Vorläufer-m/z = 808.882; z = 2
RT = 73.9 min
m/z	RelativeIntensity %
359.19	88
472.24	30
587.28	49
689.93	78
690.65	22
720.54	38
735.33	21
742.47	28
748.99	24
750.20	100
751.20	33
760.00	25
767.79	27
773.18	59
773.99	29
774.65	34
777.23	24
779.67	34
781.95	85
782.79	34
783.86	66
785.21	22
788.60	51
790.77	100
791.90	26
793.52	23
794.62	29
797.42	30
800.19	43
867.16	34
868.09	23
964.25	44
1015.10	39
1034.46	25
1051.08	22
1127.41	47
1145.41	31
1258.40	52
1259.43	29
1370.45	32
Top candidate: VFNEYDVYDLPSR
Assignment confidence: very strong, 99%
Other possibilities: none
Modifications: none; Elemental formula: C74H105N17O24; Calculated monoisotopic mass: 1615.7518 Da; Share of listed intensity explained: 36%; Bonds covered: 7 of 12; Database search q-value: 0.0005; Stretches of unproven order: V1-F2, N3-E4, D6-V7, P11-R13
Annotated peaks: y3 at 359.19, y4 at 472.24, y5 at 587.28, y6 at 750.20, y6+i at 751.20, b7 at 867.16, b7+i at 868.09, y8 at 964.25, y9 at 1127.41, b9 at 1145.41, b10 at 1258.40, b10+i at 1259.43, y11 at 1370.45

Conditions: The biological material was derived from Pieris rapae rapae. Experimental condition: health: wild-caught adult male. Cleavage enzyme: trypsin. MS/MS on Orbitrap Fusion Lumos, fragmentation by CID. Fragment m/z values are accurate only to about 0.5.